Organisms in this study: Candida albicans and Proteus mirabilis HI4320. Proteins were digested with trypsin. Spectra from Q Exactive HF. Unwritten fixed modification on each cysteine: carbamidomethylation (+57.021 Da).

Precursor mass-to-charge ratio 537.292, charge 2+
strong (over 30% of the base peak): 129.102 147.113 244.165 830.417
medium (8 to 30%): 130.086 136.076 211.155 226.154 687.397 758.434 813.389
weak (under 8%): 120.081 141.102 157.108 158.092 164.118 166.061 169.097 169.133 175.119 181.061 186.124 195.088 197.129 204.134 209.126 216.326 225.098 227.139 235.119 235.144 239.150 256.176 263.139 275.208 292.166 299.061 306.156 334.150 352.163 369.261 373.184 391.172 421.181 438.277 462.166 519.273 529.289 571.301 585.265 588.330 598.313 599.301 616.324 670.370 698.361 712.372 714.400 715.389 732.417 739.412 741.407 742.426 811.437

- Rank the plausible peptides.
  RVICSVDPK (99%)

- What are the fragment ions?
  - 129.102: y1-H2O
- 130.086: y1-NH3
- 147.113: y1
- 226.154: y2-H2O
- 227.139: y2-NH3
- 239.150: b2-NH3
- 244.165: y2
- 256.176: b2
- 369.261: b3
- 462.166: CSVD internal
- 529.289: b4
- 588.330: a5
- 598.313: b5-H2O
- 599.301: b5-NH3
- 616.324: b5
- 687.397: a6
- 698.361: b6-NH3
- 715.389: b6
- 813.389: b7-NH3
- 830.417: b7